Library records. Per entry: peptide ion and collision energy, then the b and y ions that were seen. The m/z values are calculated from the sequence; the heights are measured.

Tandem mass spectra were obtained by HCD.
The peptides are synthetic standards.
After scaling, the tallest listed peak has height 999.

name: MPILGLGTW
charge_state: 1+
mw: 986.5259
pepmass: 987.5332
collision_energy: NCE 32
msms:
  - mz: 205.097
    intensity: 160
    assignment: "y1"
  - mz: 229.101
    intensity: 160
    assignment: "b2"
  - mz: 306.145
    intensity: 140
    assignment: "y2"
  - mz: 342.185
    intensity: 999
    assignment: "b3"
  - mz: 363.166
    intensity: 60
    assignment: "y3"
  - mz: 455.269
    intensity: 260
    assignment: "b4"
  - mz: 476.250
    intensity: 30
    assignment: "y4"
  - mz: 512.290
    intensity: 350
    assignment: "b5"
  - mz: 533.272
    intensity: 40
    assignment: "y5"
  - mz: 625.374
    intensity: 140
    assignment: "b6"
  - mz: 646.356
    intensity: 110
    assignment: "y6"
  - mz: 682.396
    intensity: 70
    assignment: "b7"
  - mz: 783.443
    intensity: 40
    assignment: "b8"
  - mz: 856.493
    intensity: 40
    assignment: "y8"

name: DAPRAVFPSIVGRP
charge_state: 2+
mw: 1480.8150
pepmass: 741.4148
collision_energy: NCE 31
msms:
  - mz: 116.071
    intensity: 270
    assignment: "y1"
  - mz: 272.172
    intensity: 70
    assignment: "y2"
  - mz: 284.124
    intensity: 390
    assignment: "b3"
  - mz: 329.193
    intensity: 250
    assignment: "y3"
  - mz: 440.225
    intensity: 330
    assignment: "b4"
  - mz: 511.262
    intensity: 500
    assignment: "b5"
  - mz: 541.346
    intensity: 689
    assignment: "y5"
  - mz: 599.856
    intensity: 10
    assignment: "y11(2+)"
  - mz: 610.331
    intensity: 490
    assignment: "b6"
  - mz: 628.378
    intensity: 230
    assignment: "y6"
  - mz: 648.383
    intensity: 60
    assignment: "y12(2+)"
  - mz: 683.901
    intensity: 999
    assignment: "y13(2+)"
  - mz: 725.430
    intensity: 60
    assignment: "y7"
  - mz: 757.399
    intensity: 20
    assignment: "b7"
  - mz: 872.499
    intensity: 40
    assignment: "y8"
  - mz: 941.484
    intensity: 20
    assignment: "b9"
  - mz: 971.567
    intensity: 30
    assignment: "y9"
  - mz: 1042.604
    intensity: 40
    assignment: "y10"
  - mz: 1054.568
    intensity: 30
    assignment: "b10"

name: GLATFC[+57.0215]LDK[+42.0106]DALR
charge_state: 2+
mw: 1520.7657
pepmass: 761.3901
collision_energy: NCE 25
msms:
  - mz: 171.113
    intensity: 180
    assignment: "b2"
  - mz: 175.119
    intensity: 160
    assignment: "y1"
  - mz: 242.150
    intensity: 220
    assignment: "b3"
  - mz: 288.203
    intensity: 140
    assignment: "y2"
  - mz: 343.198
    intensity: 230
    assignment: "b4"
  - mz: 359.240
    intensity: 110
    assignment: "y3"
  - mz: 474.267
    intensity: 170
    assignment: "y4"
  - mz: 490.266
    intensity: 90
    assignment: "b5"
  - mz: 516.761
    intensity: 190
    assignment: "y8(2+)"
  - mz: 590.295
    intensity: 260
    assignment: "y9(2+)"
  - mz: 640.819
    intensity: 360
    assignment: "y10(2+)"
  - mz: 644.373
    intensity: 190
    assignment: "y5"
  - mz: 650.297
    intensity: 50
    assignment: "b6"
  - mz: 676.337
    intensity: 340
    assignment: "y11(2+)"
  - mz: 732.879
    intensity: 10
    assignment: "y12(2+)"
  - mz: 759.400
    intensity: 490
    assignment: "y6"
  - mz: 763.381
    intensity: 60
    assignment: "b7"
  - mz: 872.484
    intensity: 440
    assignment: "y7"
  - mz: 1032.514
    intensity: 999
    assignment: "y8"
  - mz: 1048.513
    intensity: 50
    assignment: "b9"
  - mz: 1163.540
    intensity: 30
    assignment: "b10"
  - mz: 1179.583
    intensity: 609
    assignment: "y9"
  - mz: 1280.630
    intensity: 280
    assignment: "y10"
  - mz: 1347.661
    intensity: 20
    assignment: "b12"
  - mz: 1351.667
    intensity: 90
    assignment: "y11"